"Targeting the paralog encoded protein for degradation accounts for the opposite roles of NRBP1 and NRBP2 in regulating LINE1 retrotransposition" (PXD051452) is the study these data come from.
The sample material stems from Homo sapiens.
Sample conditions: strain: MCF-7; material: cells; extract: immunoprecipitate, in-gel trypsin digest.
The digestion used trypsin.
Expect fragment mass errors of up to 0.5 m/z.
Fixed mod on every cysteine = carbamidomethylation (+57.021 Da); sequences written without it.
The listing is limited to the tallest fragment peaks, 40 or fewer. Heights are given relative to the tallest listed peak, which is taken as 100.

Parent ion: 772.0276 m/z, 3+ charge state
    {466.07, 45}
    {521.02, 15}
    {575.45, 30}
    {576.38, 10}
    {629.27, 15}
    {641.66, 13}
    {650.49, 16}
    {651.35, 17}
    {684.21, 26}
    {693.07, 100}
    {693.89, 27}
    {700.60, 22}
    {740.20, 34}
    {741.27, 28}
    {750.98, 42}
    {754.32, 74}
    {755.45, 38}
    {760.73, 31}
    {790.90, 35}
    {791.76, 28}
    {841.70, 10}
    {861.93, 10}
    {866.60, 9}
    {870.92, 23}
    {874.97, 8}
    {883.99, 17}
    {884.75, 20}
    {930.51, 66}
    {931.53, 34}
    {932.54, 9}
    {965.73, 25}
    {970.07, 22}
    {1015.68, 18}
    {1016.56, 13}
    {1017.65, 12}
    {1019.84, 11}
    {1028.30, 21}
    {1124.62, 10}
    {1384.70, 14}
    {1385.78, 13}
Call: M[Oxidation]LDEKTPPSPSGQPEEPGM[Oxidation]VR
Reliability: very likely
PTMs: oxidation on M1 and oxidation on M19
Calculated mass: 2313.0617 Da
Error: -0.3 ppm
Intensity explained: 44%
Bond coverage: 7 of 20
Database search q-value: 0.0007
Order not fixed by the main ion series: M1-D3, E4-K5, P7-S9, P10-G12, P14-E16, P17-R21
Peak annotations: 693.07 -> b13++, 930.51 -> y8, 466.07 -> y8++, 790.90 -> y15++, 931.53 -> y8 13C, 575.45 -> y5, 970.07 -> y18++, 1015.68 -> b9, 650.49 -> y12++, 629.27 -> b12++, 1384.70 -> b13, 1385.78 -> b13 13C, 1016.56 -> b9 13C, 576.38 -> y5 13C, 841.70 -> y16++